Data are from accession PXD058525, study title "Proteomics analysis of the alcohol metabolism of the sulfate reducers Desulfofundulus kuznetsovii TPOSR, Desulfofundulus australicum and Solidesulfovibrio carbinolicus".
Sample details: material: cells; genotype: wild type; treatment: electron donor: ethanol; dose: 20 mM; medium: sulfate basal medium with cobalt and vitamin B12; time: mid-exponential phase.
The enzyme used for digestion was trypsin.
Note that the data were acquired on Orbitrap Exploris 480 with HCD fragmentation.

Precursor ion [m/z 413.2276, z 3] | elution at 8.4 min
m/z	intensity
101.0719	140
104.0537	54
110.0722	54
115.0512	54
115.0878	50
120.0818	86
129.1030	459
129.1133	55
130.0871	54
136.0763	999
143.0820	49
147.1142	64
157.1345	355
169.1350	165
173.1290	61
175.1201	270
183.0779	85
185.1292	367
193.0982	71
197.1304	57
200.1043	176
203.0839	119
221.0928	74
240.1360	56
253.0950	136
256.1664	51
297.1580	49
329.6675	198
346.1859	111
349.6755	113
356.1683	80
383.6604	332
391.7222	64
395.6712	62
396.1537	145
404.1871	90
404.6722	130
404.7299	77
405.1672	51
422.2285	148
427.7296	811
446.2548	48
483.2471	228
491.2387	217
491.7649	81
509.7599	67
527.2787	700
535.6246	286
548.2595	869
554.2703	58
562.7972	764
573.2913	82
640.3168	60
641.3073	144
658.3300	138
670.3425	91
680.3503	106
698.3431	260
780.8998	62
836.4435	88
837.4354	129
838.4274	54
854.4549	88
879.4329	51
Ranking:
- LAAQPVPDRDR (0.99)
Calculated monoisotopic mass: 1236.6575 Da
Mass error: +2.8 ppm
Share of listed intensity explained: 47%
Protein: Glycosyl transferase (C3Y92_09860, A0A4P6HK44)
Position in protein: 431-441
Measured neutral mass: 1236.661 Da
Ion assignments: immonium Q 101.0719, internal AA-CO 115.0878, immonium R 129.1133, internal AA 143.0820, a2 157.1345, internal PV-CO 169.1350, y1 175.1201, b2 185.1292, internal PV 197.1304, internal AQ 200.1043, b3 256.1664, internal AQP 297.1580, y5++ 329.6675, y7++ 427.7296, y3 446.2548, y8-NH3++ 483.2471, y8++ 491.7649, y9++ 527.2787, y10++ 562.7972, y5-H2O 640.3168, y5-NH3 641.3073, y5 658.3300, y7-H2O 836.4435, y7-NH3 837.4354, y7 854.4549